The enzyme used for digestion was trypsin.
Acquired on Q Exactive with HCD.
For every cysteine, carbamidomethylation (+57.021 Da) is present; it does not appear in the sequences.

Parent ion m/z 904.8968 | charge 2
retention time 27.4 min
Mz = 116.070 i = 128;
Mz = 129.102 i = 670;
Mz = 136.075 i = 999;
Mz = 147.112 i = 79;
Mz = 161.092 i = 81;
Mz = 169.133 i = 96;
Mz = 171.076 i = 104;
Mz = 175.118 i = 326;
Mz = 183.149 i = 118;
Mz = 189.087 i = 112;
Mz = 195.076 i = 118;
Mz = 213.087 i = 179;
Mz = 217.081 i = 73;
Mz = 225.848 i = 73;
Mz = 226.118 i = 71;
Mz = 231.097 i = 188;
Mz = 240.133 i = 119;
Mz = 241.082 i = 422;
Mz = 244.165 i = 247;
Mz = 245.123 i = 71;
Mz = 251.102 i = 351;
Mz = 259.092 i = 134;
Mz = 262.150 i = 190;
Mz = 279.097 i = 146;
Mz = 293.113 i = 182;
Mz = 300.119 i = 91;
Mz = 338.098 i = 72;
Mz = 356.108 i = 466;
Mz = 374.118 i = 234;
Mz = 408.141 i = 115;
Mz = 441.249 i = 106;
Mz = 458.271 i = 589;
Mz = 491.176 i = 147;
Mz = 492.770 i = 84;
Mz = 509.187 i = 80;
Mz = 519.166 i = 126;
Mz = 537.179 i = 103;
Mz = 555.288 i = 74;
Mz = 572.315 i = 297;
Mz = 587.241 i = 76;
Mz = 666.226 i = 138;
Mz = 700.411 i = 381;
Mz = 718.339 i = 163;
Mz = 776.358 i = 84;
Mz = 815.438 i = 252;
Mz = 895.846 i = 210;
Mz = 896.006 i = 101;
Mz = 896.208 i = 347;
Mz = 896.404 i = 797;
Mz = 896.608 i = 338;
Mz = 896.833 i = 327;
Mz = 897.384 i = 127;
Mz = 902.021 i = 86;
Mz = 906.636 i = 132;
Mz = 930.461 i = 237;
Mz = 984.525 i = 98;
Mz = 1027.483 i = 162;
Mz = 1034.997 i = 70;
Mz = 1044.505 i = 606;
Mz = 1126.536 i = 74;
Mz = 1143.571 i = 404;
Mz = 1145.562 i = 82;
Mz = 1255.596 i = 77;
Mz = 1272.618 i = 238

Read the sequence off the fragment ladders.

With m/z 904.8968 and charge 2+, the precursor has a neutral mass of 1807.779 Da.

The y ladder begins at 19.018 (water plus a proton) and is read from the C-terminus:
y1 175.118: +156.100 = R
y2 262.150: +87.032 = S
y4 458.271: +196.121 = a gap, perhaps P + V
y5 572.315: +114.044 = N
y6 700.411: +128.096 = K
y7 815.438: +115.027 = D
y8 930.461: +115.023 = D
y9 1044.505: +114.044 = N
y10 1143.571: +99.066 = V
y11 1272.618: +129.047 = E
From the end of the y ladder to the whole peptide (MH+): 536.17 = residues left unassigned

b series from the N-terminal end, starting value H+ (1.007):
b2 259.092: +258.085 = a mass that would fit E + E
b3 374.118: +115.026 = D
b4 537.179: +163.061 = Y
b5 666.226: +129.047 = E

That gives [258.085]DYEVNDDKN[196.121]SR; these steps do not settle the rest.

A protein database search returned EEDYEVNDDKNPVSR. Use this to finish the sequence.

258.085 = EE (calculated 258.085)
196.121 = PV (calculated 196.121)
Whole peptide: calculated 1807.786 Da, measured 1807.779.

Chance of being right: 99%
Explained peaks: immonium Y at 136.075; y9 at 1044.505; y4 at 458.271; b3-H2O at 356.108; b2-H2O at 241.082; y10 at 1143.571; y6 at 700.411; internal-DY-CO at 251.102; y1 at 175.118; y5 at 572.315; y7 at 815.438; y11 at 1272.618; y8 at 930.461; b3 at 374.118; y2 at 262.150; a2 at 231.097; internal-YE at 293.113; y12^2 at 718.339; y9-NH3 at 1027.483; internal-DY at 279.097; b5 at 666.226; b2 at 259.092; b4-H2O at 519.166; internal-EDY at 408.141; y4-NH3 at 441.249; b4 at 537.179; a4 at 509.187; y11-NH3 at 1255.596; y5-NH3 at 555.288; y10-NH3 at 1126.536; y2-NH3 at 245.123